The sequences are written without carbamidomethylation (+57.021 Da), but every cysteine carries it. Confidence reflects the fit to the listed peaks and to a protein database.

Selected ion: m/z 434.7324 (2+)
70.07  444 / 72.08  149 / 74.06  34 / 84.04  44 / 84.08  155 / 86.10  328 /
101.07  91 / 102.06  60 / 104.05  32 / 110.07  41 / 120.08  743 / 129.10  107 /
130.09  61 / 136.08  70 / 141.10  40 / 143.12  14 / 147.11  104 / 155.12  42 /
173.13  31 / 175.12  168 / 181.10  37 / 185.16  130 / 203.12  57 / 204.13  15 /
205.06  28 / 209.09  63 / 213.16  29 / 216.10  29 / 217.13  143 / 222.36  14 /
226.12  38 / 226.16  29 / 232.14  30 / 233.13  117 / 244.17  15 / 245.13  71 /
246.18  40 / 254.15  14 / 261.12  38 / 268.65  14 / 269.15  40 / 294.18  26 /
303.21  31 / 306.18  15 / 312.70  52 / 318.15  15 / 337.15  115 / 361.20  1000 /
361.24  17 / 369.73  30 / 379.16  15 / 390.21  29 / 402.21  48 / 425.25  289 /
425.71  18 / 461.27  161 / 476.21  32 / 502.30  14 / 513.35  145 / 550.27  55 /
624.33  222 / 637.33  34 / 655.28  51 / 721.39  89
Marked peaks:
70.07: P immonium
72.08: V immonium
84.04: Q-17 immonium
84.08: K-17 immonium
101.07: Q immonium
120.08: F immonium
129.10: y1-18
130.09: y1-17
136.08: Y immonium
147.11: y1
216.10: SQ internal
217.13: a2
233.13: PY-28 internal
245.13: b2
246.18: y2
261.12: PY internal
361.20: y6^2
379.16: YSQ internal
461.27: y4
476.21: PYSQ internal
624.33: y5
721.39: y6
Rank 1: FPYSQVK
Confidence: 0.98
Close rivals: -
Theoretical neutral mass: 867.4491 Da | Intensity explained: 63% | Bonds covered: 5 of 6 | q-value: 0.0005 | Neutral mass: 867.450 Da

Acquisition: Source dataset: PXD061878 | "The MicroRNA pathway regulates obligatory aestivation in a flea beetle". The sample was prepared from Psylliodes chrysocephalus. Digestion protease: trypsin. Acquisition: HCD on Q Exactive.